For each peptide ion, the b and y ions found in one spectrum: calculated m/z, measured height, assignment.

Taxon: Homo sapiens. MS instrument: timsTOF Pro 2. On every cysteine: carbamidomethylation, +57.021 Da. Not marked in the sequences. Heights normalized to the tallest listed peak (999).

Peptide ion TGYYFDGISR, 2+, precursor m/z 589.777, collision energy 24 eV
m/z=857.415, h=999, id=y7+
m/z=547.283, h=886, id=y5+
m/z=694.352, h=559, id=y6+
m/z=432.257, h=542, id=y4+
m/z=1020.479, h=514, id=y8+
m/z=322.140, h=414, id=b3+
m/z=747.298, h=326, id=b6+
m/z=1077.500, h=322, id=y9+
m/z=485.203, h=287, id=b4+
m/z=632.271, h=251, id=b5+

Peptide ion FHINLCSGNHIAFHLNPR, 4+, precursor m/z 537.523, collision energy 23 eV
m/z=761.870, h=999, id=y13++
m/z=638.339, h=761, id=y11++
m/z=875.434, h=751, id=y15++
m/z=881.436, h=724, id=b15++
m/z=854.463, h=703, id=y7+
m/z=929.430, h=698, id=b8+
m/z=872.408, h=693, id=b7+
m/z=499.299, h=671, id=y4+
m/z=636.358, h=602, id=y5+
m/z=285.135, h=587, id=b2+
m/z=393.192, h=491, id=b6++
m/z=625.346, h=449, id=b5+
m/z=967.547, h=412, id=y8+
m/z=681.855, h=396, id=y12++

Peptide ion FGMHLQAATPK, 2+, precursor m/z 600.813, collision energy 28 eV
m/z=785.376, h=999, id=b7+
m/z=473.197, h=987, id=b4+
m/z=1053.551, h=921, id=y10+
m/z=714.339, h=849, id=b6+
m/z=244.166, h=843, id=y2+
m/z=586.281, h=790, id=b5+
m/z=728.430, h=515, id=y7+
m/z=957.461, h=485, id=b9+
m/z=615.346, h=431, id=y6+
m/z=865.489, h=383, id=y8+
m/z=856.413, h=335, id=b8+

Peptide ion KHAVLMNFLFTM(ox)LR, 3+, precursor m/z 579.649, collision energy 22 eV
m/z=683.354, h=999, id=y5+
m/z=527.797, h=944, id=b9++
m/z=471.255, h=854, id=b8++
m/z=398.723, h=840, id=y6++
m/z=536.286, h=767, id=y4+
m/z=342.181, h=740, id=y5++
m/z=601.331, h=713, id=b10++
m/z=288.203, h=677, id=y2+
m/z=651.341, h=654, id=y10++
m/z=549.351, h=622, id=b5+
m/z=435.238, h=522, id=y3+
m/z=781.915, h=518, id=b13++
m/z=472.257, h=513, id=y7++
m/z=796.439, h=459, id=y6+
m/z=1054.587, h=436, id=b9+
m/z=941.503, h=400, id=b8+
m/z=1188.590, h=386, id=y9+
m/z=1057.550, h=368, id=y8+
m/z=680.391, h=359, id=b6+
m/z=794.434, h=359, id=b7+
m/z=943.507, h=286, id=y7+
m/z=594.799, h=277, id=y9++
m/z=725.373, h=173, id=b12++

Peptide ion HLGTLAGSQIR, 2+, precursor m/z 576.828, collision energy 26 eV
m/z=902.505, h=999, id=y9+
m/z=308.172, h=614, id=b3+
m/z=251.150, h=464, id=b2+
m/z=744.436, h=416, id=y7+
m/z=522.303, h=358, id=b5+
m/z=845.484, h=355, id=y8+
m/z=631.352, h=338, id=y6+
m/z=503.294, h=262, id=y4+
m/z=865.453, h=245, id=b9+
m/z=1015.589, h=222, id=y10+
m/z=593.341, h=215, id=b6+
m/z=560.315, h=208, id=y5+

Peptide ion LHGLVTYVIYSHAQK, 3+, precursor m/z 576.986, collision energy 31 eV
m/z=570.299, h=999, id=y5+
m/z=520.324, h=854, id=b5+
m/z=733.363, h=771, id=y6+
m/z=423.727, h=746, id=y7++
m/z=580.329, h=689, id=b10++
m/z=654.851, h=689, id=y11++
m/z=945.515, h=645, id=y8+
m/z=483.267, h=594, id=y4+
m/z=251.150, h=531, id=b2+
m/z=621.372, h=500, id=b6+
m/z=1209.626, h=474, id=y10+
m/z=1308.695, h=449, id=y11+
m/z=784.435, h=436, id=b7+
m/z=421.256, h=398, id=b4+
m/z=739.904, h=373, id=y13++
m/z=996.588, h=373, id=b9+
m/z=846.447, h=360, id=y7+
m/z=1108.579, h=303, id=y9+
m/z=367.185, h=285, id=y6++
m/z=346.208, h=272, id=y3+
m/z=883.504, h=259, id=b8+
m/z=442.255, h=145, id=b8++

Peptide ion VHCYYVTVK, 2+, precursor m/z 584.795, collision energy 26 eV
m/z=932.455, h=999, id=y7+
m/z=446.297, h=907, id=y4+
m/z=772.424, h=740, id=y6+
m/z=347.229, h=718, id=y3+
m/z=560.229, h=695, id=b4+
m/z=397.165, h=614, id=b3+
m/z=609.361, h=609, id=y5+
m/z=723.292, h=574, id=b5+
m/z=923.408, h=459, id=b7+
m/z=822.360, h=368, id=b6+

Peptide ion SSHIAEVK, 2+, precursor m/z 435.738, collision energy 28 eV
m/z=559.345, h=999, id=y5+
m/z=496.251, h=791, id=b5+
m/z=375.224, h=657, id=y3+
m/z=312.130, h=645, id=b3+
m/z=446.261, h=634, id=y4+
m/z=425.214, h=528, id=b4+
m/z=724.362, h=331, id=b7+
m/z=783.436, h=275, id=y7+